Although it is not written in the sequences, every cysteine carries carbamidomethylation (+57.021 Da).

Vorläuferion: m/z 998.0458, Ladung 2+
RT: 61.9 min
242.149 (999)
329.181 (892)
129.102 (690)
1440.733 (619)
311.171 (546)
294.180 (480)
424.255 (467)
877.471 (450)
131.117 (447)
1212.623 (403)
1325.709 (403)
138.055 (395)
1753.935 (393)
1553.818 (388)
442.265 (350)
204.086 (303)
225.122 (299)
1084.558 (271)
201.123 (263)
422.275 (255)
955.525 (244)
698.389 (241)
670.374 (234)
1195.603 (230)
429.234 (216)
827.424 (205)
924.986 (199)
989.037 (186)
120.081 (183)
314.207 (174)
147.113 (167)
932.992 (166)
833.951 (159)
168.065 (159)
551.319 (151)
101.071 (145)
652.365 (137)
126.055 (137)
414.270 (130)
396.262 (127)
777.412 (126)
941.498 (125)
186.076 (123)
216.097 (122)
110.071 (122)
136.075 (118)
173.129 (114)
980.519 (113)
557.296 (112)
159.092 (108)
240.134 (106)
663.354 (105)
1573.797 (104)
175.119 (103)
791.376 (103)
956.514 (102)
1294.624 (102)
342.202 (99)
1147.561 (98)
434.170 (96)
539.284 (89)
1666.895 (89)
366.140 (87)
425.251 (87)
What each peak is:
101.071 → immonium Q
120.081 → immonium F
129.102 → y1-H2O
147.113 → y1
173.129 → internal SL-CO
201.123 → internal SL
216.097 → internal QS
225.122 → b2-NH3
242.149 → b2
294.180 → y2
311.171 → b3-H2O
314.207 → internal SLL
329.181 → b3
342.202 → internal LLD
414.270 → a4
422.275 → y3
424.255 → b4-H2O
429.234 → internal SLLD
442.265 → b4
551.319 → y4
652.365 → b6-H2O
663.354 → y10^2
670.374 → b6
698.389 → y5
777.412 → y12^2
827.424 → y6
833.951 → y13^2
877.471 → y14^2
924.986 → b15^2
932.992 → y15-NH3^2
941.498 → y15^2
955.525 → y7
989.037 → precursor-H2O^2
1084.558 → y8
1195.603 → y9-NH3
1212.623 → y9
1325.709 → y10
1440.733 → y11
1553.818 → y12
1573.797 → b13
1666.895 → y13
1753.935 → y14
Peptide: IQSLLDIQEKEFEKFK [0.99]
Elemental formula: C92H147N21O28 | Calculated mass: 1994.0724 Da | Error: +2.3 ppm | Intensity explained: 79% | Bonds covered: 15 of 15 | Organism: Homo sapiens | Observed mass: 1994.077 Da

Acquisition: Species: Homo sapiens. Recorded for this sample: material: ejaculated spermatozoa. Digestion of the proteins employed trypsin. Method used for fragmentation: HCD.